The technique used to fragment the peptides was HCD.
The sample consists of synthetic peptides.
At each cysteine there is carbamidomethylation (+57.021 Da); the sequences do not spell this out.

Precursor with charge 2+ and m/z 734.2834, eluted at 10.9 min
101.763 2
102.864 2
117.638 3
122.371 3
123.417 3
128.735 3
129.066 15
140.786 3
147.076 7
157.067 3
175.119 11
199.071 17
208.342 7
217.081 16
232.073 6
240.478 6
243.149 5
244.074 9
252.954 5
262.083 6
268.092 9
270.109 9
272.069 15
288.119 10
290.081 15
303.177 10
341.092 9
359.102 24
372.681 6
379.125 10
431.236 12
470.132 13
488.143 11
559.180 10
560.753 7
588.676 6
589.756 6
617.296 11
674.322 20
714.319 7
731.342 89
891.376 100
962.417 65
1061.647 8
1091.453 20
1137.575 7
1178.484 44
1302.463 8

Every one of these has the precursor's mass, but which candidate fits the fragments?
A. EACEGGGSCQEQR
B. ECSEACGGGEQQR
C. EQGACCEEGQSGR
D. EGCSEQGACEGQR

Choice B (ECSEACGGGEQQR). Tally of matched b and y ions: 2 for A, 11 for B, 1 for C and 2 for D.

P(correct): 99%
Peak assignments: 175.119 [y1] | 303.177 [y2] | 431.236 [y3] | 617.296 [y5] | 674.322 [y6] | 731.342 [y7] | 891.376 [y8] | 962.417 [y9] | 1091.453 [y10] | 1178.484 [y11] | 290.081 [b2] | 714.319 [y7-NH3] | 272.069 [b2-H2O] | 359.102 [b3-H2O] | 488.143 [b4-H2O] | 559.180 [b5-H2O] | 262.083 [a2] | 199.071 [int SE-H2O] | 217.081 [int SE] | 232.073 [int AC] | 270.109 [int SEA-H2O] | 288.119 [int SEA]